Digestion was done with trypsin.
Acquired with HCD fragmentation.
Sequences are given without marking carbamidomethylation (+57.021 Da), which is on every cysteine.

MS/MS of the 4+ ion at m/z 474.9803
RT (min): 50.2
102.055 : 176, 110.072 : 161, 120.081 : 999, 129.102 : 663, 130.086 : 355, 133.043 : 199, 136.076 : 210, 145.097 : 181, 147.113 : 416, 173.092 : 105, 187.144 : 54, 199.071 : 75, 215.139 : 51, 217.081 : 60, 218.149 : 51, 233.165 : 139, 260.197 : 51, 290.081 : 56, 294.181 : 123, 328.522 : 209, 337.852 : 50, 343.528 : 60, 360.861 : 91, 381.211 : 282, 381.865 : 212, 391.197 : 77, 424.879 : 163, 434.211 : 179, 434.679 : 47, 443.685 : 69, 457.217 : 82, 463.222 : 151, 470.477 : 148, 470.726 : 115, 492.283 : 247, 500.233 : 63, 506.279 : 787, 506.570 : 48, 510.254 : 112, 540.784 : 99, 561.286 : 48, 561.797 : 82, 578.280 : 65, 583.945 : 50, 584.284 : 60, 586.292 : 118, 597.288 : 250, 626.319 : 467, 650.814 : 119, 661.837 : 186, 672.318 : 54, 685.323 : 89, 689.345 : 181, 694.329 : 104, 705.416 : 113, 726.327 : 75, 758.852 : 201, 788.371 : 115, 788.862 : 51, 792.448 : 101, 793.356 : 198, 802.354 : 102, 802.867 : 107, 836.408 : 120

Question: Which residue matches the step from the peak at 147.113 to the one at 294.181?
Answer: The gap comes to 147.068. The residue that fits is phenylalanine (F), residue mass 147.068.

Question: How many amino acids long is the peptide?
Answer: The peptide is 15 residues long.

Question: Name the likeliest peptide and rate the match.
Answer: FDRVSRLHCESESFK
How sure: very strong

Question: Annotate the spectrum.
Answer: imm. E = 102.055, imm. H = 110.072, imm. F = 120.081, y1-H2O = 129.102, y1-NH3 = 130.086, imm. C(cam) = 133.043, y1 = 147.113, internal ES-H2O = 199.071, internal ES = 217.081, internal CE = 290.081, y2 = 294.181, b8³⁺ = 337.852, y3 = 381.211, b9³⁺ = 391.197, b10³⁺ = 434.211, y7-H2O²⁺ = 434.679, y7²⁺ = 443.685, b11³⁺ = 463.222, parent-H2O⁴⁺ = 470.477, parent-NH3⁴⁺ = 470.726, b8²⁺ = 506.279, y4 = 510.254, y14³⁺ = 583.945, y14³⁺+i = 584.284, b9²⁺ = 586.292, y5 = 597.288, b10²⁺ = 650.814, b11-H2O²⁺ = 685.323, b11²⁺ = 694.329, y6 = 726.327, b12²⁺ = 758.852, b13-H2O²⁺ = 793.356

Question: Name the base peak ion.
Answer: m/z 120.081 is labelled imm. F, which refers to the immonium ion of phenylalanine.

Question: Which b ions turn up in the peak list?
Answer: b8, b9, b10, b11 and b12.

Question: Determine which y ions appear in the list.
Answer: y1, y2, y3, y4, y5, y6, y7 and y14.